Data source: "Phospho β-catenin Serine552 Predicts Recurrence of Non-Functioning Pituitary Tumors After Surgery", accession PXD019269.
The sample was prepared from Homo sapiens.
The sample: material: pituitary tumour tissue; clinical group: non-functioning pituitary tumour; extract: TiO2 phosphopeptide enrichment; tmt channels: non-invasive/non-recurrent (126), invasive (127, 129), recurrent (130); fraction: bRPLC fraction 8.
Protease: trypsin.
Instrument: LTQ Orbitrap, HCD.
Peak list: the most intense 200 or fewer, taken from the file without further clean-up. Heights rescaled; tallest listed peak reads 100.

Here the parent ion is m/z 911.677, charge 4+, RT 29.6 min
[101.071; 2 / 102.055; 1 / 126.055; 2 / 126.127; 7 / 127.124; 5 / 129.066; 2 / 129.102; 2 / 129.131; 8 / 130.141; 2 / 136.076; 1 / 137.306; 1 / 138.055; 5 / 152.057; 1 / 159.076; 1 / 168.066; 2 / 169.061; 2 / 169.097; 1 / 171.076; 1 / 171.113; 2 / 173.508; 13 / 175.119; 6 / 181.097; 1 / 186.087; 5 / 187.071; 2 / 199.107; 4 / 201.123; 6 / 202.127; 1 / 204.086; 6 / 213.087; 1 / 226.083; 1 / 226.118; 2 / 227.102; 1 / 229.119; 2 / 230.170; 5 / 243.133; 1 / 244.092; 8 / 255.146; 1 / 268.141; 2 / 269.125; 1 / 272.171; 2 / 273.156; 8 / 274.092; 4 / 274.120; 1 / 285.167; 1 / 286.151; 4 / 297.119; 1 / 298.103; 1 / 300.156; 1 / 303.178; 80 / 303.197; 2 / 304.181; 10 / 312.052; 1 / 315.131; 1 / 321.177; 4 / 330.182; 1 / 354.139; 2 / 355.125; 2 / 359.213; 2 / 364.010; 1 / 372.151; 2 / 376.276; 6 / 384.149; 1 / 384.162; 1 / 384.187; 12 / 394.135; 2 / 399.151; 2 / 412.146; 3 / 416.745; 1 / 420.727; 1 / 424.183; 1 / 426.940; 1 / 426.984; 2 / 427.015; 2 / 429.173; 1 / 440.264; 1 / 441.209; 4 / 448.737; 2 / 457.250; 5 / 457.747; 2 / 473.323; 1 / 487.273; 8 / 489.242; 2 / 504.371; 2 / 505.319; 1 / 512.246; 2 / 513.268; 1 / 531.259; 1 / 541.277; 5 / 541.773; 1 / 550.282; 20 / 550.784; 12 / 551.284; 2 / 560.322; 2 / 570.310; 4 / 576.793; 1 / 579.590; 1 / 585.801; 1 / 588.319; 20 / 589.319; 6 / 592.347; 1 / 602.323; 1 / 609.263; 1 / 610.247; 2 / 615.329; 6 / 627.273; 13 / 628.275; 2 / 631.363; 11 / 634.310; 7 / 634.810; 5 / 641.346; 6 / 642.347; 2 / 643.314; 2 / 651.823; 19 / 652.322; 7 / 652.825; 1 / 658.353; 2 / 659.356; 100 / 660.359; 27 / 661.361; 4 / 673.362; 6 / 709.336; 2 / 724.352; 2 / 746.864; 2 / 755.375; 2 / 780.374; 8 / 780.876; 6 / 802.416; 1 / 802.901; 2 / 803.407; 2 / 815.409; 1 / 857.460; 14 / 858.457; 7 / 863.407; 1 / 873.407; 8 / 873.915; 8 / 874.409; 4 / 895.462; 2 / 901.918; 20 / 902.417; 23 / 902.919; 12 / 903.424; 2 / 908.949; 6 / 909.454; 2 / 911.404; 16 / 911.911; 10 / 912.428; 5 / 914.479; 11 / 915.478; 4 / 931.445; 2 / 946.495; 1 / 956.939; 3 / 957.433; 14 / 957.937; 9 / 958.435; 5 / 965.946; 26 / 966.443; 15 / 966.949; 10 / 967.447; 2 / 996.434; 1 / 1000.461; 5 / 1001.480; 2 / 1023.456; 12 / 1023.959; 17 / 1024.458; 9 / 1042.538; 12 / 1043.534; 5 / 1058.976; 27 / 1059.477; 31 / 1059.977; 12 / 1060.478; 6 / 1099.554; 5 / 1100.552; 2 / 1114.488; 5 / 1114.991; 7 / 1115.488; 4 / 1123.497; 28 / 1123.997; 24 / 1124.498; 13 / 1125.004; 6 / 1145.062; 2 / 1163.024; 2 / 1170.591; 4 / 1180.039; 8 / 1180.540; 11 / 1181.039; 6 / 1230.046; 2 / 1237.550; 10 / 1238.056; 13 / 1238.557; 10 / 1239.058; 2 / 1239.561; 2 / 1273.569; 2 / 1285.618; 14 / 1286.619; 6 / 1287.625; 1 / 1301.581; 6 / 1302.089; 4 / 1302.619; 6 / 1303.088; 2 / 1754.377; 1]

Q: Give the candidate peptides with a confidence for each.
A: [TMT6plex]-EQTAPTGQGADIEADQGGEAADSQREEAIADQR (confidence 99%)

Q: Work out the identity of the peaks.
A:
- y1, 175.12
- y2, 303.18
- y4, 489.24
- y5, 602.32
- y6, 673.36
- y8, 931.45
- y11(2+), 651.82
- y12(2+), 709.34
- y14(2+), 780.37
- y16(2+), 873.41
- y17(2+), 901.92
- y18(2+), 965.95
- y19(2+), 1023.46
- y20(2+), 1058.98
- y21(2+), 1123.50
- y22(2+), 1180.04
- y23(2+), 1237.55
- y25(2+), 1301.58
- b1, 359.21
- b2, 487.27
- b3, 588.32
- b4, 659.36
- b6, 857.46
- b7, 914.48
- b8, 1042.54
- b9, 1099.55
- b10, 1170.59
- b11, 1285.62
- y2-H2O, 285.17
- y2-NH3, 286.15
- y11-NH3(2+), 643.31
- y18-H2O(2+), 956.94
- y18-NH3(2+), 957.43
- y21-H2O(2+), 1114.49
- b3-H2O, 570.31
- b4-H2O, 641.35
- a3, 560.32
- a4, 631.36
- int. GA, 129.07
- int. TG, 159.08
- int. AP, 169.10
- int. PT-CO, 171.11
- int. PT-H2O, 181.10
- int. GQ, 186.09
- int. AD, 187.07
- int. PT, 199.11
- int. DI-CO, 201.12
- int. DI, 229.12
- int. IE, 243.13
- int. DQ, 244.09
- int. ADI, 300.16
- int. ADQ, 315.13
- int. QGAD, 372.15
- int. PTGQ, 384.19
- int. PTGQG, 441.21
- int. PTGQGA, 512.25
- imm(Q), 101.07
- imm(E), 102.06
- intact tag, 230.17
- tag reporter, 126.13
- tag reporter, 127.12
- tag reporter, 129.13
- tag reporter, 130.14
- int. DI-CO isotope, 202.13
- y2 isotope, 304.18
- b3 isotope, 589.32
- b4-H2O isotope, 642.35
- y11(2+) isotope, 652.32
- y11(2+) 2nd isotope, 652.83
- b4 isotope, 660.36
- b4 2nd isotope, 661.36
- y14(2+) isotope, 780.88
- b6 isotope, 858.46
- y16(2+) isotope, 873.92
- y17(2+) isotope, 902.42
- y17(2+) 2nd isotope, 902.92
- y17(2+) 3rd isotope, 903.42
- b7 isotope, 915.48
- y18-NH3(2+) isotope, 957.94
- y18-NH3(2+) 2nd isotope, 958.44
- y18(2+) isotope, 966.44
- y18(2+) 2nd isotope, 966.95
- y18(2+) 3rd isotope, 967.45
- y19(2+) isotope, 1023.96
- y19(2+) 2nd isotope, 1024.46
- b8 isotope, 1043.53
- y20(2+) isotope, 1059.48
- y20(2+) 2nd isotope, 1059.98
- y20(2+) 3rd isotope, 1060.48
- b9 isotope, 1100.55
- y21-H2O(2+) isotope, 1114.99
- y21-H2O(2+) 2nd isotope, 1115.49
- y21(2+) isotope, 1124.00
- y21(2+) 2nd isotope, 1124.50
- y21(2+) 3rd isotope, 1125.00
- y22(2+) isotope, 1180.54
- y22(2+) 2nd isotope, 1181.04
- y23(2+) isotope, 1238.06
- y23(2+) 2nd isotope, 1238.56
- y23(2+) 3rd isotope, 1239.06
- b11 isotope, 1286.62
- b11 2nd isotope, 1287.63
- y25(2+) isotope, 1302.09

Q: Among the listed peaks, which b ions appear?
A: b1, b2, b3, b4, b6, b7, b8, b9, b10 and b11.

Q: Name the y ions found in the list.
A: y1, y2, y4, y5, y6, y8, y11, y12, y14, y16, y17, y18, y19, y20, y21, y22, y23 and y25.

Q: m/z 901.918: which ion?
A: What appears at m/z 901.918 is y17(2+), namely the last 17 residues (GGEAADSQREEAIADQR), charge 2+.